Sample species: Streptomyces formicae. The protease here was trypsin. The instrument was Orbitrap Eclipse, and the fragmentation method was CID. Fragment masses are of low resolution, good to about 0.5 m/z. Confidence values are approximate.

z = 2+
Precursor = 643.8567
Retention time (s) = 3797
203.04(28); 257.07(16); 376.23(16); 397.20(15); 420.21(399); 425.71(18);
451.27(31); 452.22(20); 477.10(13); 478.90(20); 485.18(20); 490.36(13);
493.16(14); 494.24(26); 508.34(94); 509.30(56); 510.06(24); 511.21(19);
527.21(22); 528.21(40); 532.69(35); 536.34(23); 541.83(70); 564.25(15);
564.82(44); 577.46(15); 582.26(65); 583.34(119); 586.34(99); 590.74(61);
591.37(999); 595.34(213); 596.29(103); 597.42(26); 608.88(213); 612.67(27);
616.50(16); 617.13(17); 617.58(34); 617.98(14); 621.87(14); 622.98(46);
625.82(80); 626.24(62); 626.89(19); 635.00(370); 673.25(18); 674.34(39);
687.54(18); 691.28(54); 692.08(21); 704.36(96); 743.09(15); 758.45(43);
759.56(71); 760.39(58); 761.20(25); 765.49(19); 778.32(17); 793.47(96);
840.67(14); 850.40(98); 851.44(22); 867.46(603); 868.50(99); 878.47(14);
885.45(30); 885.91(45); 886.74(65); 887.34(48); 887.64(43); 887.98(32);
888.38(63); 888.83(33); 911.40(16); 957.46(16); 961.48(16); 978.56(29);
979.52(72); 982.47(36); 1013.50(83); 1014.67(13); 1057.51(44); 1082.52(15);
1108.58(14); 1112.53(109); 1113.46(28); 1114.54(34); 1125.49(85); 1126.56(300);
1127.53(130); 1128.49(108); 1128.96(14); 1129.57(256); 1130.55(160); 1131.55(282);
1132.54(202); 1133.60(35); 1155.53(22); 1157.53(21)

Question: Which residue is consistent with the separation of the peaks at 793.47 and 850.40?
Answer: Gap 56.93: glycine (G), residue mass 57.02.

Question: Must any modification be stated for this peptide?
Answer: Yes, it carries a TMTpro tag on the N-terminus.

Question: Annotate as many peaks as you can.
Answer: 494.24 y4, 704.36 y6 +PI, 867.46 y7 +Y, 420.21 b1 +(+304.21)-D, 583.34 b2 +Y, 793.47 b4 +PI, 850.40 b5 +G, 1013.50 b6 +Y, 1112.53 b7 +V, 635.00 precursor-H2O^2, 851.44 b5 iso1, 868.50 y7 iso1, 1014.67 b6 iso1, 1113.46 b7 iso1

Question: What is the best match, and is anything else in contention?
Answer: (+304.21)-DYPIGYVR 99%

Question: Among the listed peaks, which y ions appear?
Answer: y4, y6 and y7.